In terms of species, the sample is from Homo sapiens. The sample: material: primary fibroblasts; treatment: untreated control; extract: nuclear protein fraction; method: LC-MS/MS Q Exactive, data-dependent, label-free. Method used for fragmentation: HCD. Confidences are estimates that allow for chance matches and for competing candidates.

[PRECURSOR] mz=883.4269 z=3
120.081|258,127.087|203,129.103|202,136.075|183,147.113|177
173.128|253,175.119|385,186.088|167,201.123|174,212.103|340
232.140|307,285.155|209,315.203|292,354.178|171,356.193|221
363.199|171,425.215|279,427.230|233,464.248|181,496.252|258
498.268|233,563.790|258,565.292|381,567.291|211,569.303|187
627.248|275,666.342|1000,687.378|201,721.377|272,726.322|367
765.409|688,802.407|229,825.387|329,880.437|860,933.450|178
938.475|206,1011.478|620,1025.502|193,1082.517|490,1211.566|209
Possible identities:
#1 LSPNYDHVVLGGGQEAMDVTTTSTR (99%)
Mods: none; Matched intensity: 59%; Backbone bonds with an ion: 12 of 24; Source protein: Eukaryotic translation initiation factor 3 subunit I (EIF3I, Q13347); Location: 237-261; Species: Homo sapiens; Measured neutral mass: 2647.259 Da; Order not fixed by the main ion series: L1-S2, P3-V9, L10-Q14, S23-T24
Ion assignments:
* 175.119 = y1
* 363.199 = y3
* 464.248 = y4
* 565.292 = y5
* 666.342 = y6
* 765.409 = y7
* 880.437 = y8
* 1011.478 = y9
* 1082.517 = y10
* 1211.566 = y11
* 201.123 = b2
* 1025.502 = b9
* 173.128 = a2
* 186.088 = internal GQ
* 212.103 = internal PN
* 285.155 = internal LGGG
* 627.248 = internal PNYDH
* 726.322 = internal PNYDHV
* 136.075 = immonium Y